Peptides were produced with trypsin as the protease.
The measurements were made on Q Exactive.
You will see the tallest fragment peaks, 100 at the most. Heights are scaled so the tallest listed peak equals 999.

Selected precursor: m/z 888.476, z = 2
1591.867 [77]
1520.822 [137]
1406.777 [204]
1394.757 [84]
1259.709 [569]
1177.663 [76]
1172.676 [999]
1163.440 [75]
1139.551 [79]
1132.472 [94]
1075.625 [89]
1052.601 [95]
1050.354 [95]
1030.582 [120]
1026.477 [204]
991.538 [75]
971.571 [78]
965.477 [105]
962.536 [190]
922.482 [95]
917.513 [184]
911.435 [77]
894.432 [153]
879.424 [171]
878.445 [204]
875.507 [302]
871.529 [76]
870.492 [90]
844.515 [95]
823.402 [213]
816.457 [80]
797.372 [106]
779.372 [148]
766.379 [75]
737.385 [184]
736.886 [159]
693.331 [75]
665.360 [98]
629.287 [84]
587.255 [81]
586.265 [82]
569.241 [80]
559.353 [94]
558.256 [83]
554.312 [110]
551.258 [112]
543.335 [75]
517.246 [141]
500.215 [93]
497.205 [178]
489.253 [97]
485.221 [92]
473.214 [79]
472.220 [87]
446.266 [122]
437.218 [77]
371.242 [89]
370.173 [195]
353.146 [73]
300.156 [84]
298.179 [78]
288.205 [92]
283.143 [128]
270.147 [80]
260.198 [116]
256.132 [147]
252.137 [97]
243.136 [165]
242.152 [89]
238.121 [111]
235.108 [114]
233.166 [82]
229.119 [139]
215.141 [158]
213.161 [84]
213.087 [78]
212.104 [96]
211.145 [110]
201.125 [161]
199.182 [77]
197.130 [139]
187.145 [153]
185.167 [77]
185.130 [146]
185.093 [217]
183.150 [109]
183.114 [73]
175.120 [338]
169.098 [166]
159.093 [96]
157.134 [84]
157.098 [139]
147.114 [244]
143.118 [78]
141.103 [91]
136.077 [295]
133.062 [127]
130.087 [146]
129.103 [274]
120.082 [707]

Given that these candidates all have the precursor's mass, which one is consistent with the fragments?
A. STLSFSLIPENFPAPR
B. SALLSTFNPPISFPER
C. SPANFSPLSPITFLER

(C)
Looking at matched b and y ions, we get 1 for A, 1 for B and 14 for C.

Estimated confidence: secure, 99%
Peak assignments:
1172.676  y10
120.082  immonium F
1259.709  y11
175.120  y1
875.507  y7
185.093  b2
1406.777  y12
370.173  b4
962.536  y8
256.132  b3
517.246  b5
157.098  a2
1520.822  y13
283.143  int PAN
238.121  b3-H2O
665.360  y5
489.253  a5
500.215  b5-NH3
1075.625  y9
586.265  b6-H2O
587.255  b6-NH3
298.179  int SPL
1591.867  y14
353.146  b4-NH3